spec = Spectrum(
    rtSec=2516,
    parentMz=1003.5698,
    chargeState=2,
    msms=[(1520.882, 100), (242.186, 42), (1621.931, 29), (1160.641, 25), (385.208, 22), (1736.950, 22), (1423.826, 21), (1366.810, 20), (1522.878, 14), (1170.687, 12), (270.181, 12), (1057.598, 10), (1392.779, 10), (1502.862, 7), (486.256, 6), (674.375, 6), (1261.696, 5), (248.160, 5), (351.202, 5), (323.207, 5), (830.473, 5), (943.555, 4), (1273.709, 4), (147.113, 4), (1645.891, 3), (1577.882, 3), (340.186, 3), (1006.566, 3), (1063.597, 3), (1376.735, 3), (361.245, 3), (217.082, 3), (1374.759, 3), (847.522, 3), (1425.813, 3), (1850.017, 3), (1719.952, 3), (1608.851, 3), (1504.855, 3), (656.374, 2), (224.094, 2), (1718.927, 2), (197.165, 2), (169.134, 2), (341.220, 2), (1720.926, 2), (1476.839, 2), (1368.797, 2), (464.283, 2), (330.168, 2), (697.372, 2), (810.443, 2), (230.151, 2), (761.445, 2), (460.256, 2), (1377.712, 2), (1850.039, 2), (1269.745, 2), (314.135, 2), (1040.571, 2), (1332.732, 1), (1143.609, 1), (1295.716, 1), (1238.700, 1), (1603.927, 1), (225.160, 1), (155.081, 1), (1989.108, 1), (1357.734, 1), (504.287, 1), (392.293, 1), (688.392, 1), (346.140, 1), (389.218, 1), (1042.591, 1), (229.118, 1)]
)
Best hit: (+57.02)-VLDTPGPVLNLRPTDITK (strong, 90%)
Chemical formula: C89H152N24O28
Monoisotopic mass: 2005.1208 Da
Mass error: +2.1 ppm
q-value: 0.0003
From protein: Titin (Ttn, A2ASS6)
Position in protein: 22653-22670
Species: Mus musculus
Order taken from the database: P13-D15
Fragment annotation: 147.113 = y1+, 155.081 = internal-PG, 217.082 = internal-DT, 229.118 = internal-LD, 230.151 = y2-H2O+, 242.186 = a2+, 248.160 = y2+, 270.181 = b2+, 314.135 = internal-DTP, 330.168 = internal-LDT, 341.220 = internal-LNL, 351.202 = internal-PGPV, 361.245 = y3+, 385.208 = b3+, 486.256 = b4+, 674.375 = y6+, 830.473 = y7+, 943.555 = y8+, 1040.571 = y9-NH3+, 1057.598 = y9+, 1170.687 = y10+, 1269.745 = y11+, 1366.810 = y12+, 1423.826 = y13+, 1502.862 = y14-H2O+, 1520.882 = y14+, 1603.927 = y15-H2O+, 1621.931 = y15+, 1645.891 = b15+, 1718.927 = y16-H2O+, 1736.950 = y16+, 1850.039 = y17+

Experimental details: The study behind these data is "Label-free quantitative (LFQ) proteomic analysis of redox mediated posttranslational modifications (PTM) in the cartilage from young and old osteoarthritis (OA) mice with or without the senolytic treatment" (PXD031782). This sample is of Mus musculus origin. The sample: strain: C57BL/6; material: knee joint cartilage; health: osteoarthritis (anterior cruciate ligament transection). Protein cleavage by trypsin. MS instrument: Q Exactive HF.